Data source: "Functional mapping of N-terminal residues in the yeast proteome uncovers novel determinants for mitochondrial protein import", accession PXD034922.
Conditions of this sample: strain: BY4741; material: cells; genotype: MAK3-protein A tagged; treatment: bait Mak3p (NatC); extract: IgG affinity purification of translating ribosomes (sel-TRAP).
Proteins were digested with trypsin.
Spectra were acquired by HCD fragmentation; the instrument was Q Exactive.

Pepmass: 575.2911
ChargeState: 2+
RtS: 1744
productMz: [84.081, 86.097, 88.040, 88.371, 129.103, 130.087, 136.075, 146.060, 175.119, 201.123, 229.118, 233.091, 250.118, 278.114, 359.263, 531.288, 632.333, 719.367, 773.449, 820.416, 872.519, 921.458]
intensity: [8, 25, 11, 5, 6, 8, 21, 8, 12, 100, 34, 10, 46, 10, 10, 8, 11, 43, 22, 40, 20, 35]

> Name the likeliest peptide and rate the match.
DLTTSTLQDR
Confidence: firm

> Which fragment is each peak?
175.119 y1; 531.288 y4; 632.333 y5; 719.367 y6; 820.416 y7; 921.458 y8; 229.118 b2; 88.040 a1; 201.123 a2; 86.097 imm(L/I)

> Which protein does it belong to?
Clustered mitochondria protein 1 (CLU1, Q03690), residues 370 to 379.

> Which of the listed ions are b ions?
b2.